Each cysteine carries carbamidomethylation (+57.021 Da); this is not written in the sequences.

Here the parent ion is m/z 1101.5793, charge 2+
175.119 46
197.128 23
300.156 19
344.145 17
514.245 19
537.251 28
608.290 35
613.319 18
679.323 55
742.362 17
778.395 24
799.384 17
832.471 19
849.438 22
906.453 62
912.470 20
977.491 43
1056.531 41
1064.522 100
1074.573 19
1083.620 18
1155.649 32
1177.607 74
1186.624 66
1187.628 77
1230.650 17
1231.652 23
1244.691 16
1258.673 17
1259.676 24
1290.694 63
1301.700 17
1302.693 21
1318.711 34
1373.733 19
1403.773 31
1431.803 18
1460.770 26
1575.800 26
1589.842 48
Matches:
1) GLLDDVGELLLSAGAVAATDSSK	99%
Mass error: +0.6 ppm
Intensity explained: 52%
Bonds covered: 12 of 22
From protein: CHAD domain-containing protein (FRAAL0601, Q0RT28)
Observed mass: 2201.144 Da
Interpreted peaks:
537.251 → y5
608.290 → y6
679.323 → y7
778.395 → y8
849.438 → y9
906.453 → y10
977.491 → y11
1064.522 → y12
1177.607 → y13
1290.694 → y14
1403.773 → y15
1589.842 → y17
613.319 → b6
799.384 → b8
912.470 → b9
300.156 → int GEL
344.145 → int LDD

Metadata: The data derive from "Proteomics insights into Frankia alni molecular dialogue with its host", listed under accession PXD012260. The sample derives from Frankia alni ACN14a. Sample conditions: strain: ACN14a. Protein digestion was performed with trypsin. Analysis was carried out on Q Exactive.